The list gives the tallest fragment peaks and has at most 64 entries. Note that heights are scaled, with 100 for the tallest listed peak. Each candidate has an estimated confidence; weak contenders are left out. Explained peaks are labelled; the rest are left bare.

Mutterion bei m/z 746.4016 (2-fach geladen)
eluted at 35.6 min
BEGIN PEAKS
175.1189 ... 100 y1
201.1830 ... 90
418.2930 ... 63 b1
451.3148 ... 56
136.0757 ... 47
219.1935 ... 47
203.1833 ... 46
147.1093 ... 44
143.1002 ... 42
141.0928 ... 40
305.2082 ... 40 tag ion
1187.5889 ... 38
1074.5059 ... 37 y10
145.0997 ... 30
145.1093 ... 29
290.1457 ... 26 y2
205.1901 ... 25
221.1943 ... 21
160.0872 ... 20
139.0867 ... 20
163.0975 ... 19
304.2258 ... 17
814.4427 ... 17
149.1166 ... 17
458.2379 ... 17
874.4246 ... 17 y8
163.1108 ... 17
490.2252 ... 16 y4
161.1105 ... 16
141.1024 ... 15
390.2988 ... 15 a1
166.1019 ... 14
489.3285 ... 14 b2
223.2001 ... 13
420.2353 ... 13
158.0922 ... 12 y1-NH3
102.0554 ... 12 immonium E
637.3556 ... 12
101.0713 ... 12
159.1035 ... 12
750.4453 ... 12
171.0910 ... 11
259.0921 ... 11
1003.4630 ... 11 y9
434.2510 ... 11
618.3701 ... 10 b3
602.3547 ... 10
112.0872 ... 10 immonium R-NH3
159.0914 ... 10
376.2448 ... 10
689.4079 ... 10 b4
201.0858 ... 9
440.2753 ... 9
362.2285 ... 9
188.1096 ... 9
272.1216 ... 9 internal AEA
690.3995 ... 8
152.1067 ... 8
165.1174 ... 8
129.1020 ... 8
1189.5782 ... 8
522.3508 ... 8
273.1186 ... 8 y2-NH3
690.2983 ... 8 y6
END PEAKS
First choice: [iTRAQ8plex]-IAEALAEAEN[Deamidated]R, 99%
Modifications: an iTRAQ 8-plex tag on the N-terminus and deamidation on N10
Chemical formula: C56[13C]7H106N17[15N]O23
Calculated mass: 1490.7883 Da
Error: +0.2 ppm
From protein: ATP synthase subunit b (atpF, B0JWU9)
Taxon: Microcystis aeruginosa
Order not fixed by the main ion series: A6-E7, A8-E9

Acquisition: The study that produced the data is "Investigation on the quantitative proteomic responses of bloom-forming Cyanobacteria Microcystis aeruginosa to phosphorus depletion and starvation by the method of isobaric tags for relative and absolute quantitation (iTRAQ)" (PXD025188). Sample origin: Microcystis aeruginosa. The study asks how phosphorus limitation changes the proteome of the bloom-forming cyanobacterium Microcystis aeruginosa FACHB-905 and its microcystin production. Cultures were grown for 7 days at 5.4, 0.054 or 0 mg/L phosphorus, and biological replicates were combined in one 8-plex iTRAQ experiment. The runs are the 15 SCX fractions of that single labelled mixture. Experimental condition: strain: FACHB-905; material: cells; medium: BG-11 with varied phosphorus; time: 7 days; mixed conditions: phosphorus 5.4 mg/L (2 replicates), 0.054 mg/L (3 replicates), 0 mg/L (3 replicates); fraction: SCX fraction 5. Digest: trypsin. These are HCD spectra acquired on Q Exactive HF.